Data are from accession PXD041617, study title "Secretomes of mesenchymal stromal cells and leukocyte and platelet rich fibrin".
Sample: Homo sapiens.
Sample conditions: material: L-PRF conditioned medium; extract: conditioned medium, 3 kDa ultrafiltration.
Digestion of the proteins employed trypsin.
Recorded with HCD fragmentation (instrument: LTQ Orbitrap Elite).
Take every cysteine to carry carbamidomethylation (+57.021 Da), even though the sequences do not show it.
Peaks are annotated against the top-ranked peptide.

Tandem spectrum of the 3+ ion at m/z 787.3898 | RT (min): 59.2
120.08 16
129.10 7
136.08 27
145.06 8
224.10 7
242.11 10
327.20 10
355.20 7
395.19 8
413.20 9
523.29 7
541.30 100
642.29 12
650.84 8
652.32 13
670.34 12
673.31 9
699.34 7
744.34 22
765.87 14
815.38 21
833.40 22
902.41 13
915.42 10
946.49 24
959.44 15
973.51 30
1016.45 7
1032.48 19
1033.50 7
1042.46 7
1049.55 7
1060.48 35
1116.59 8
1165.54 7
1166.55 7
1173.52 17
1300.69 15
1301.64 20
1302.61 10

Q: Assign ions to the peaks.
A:
m/z 541.30: y5
m/z 670.34: y6 +E
m/z 833.40: y7 +Y
m/z 946.49: y8 +L
m/z 1116.59: y10 +GI
m/z 1300.69: y12 +PS
m/z 650.84: y12(2+)
m/z 673.31: b6
m/z 744.34: b7 +A
m/z 815.38: b8 +A
m/z 902.41: b9 +S
m/z 959.44: b10 +G
m/z 1060.48: b11 +T
m/z 129.10: y1-H2O
m/z 523.29: y5-H2O
m/z 652.32: y6-H2O
m/z 1042.46: b11-H2O
m/z 642.29: b14-H2O(2+)
m/z 145.06: internal SG
m/z 224.10: internal PSG-H2O
m/z 242.11: internal PSG
m/z 355.20: internal PSGI
m/z 395.19: internal EPPA
m/z 136.08: imm. Y

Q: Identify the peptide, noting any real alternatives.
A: RELGCGAASGTPSGILYEPPAEK
Match confidence: secure

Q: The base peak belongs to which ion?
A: The ion y5 accounts for m/z 541.30: the last 5 residues (PPAEK), charge 1+.

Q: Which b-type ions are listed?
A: b6, b7, b8, b9, b10 and b11.

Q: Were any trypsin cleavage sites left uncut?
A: The chain stayed uncut after R1, which makes 1.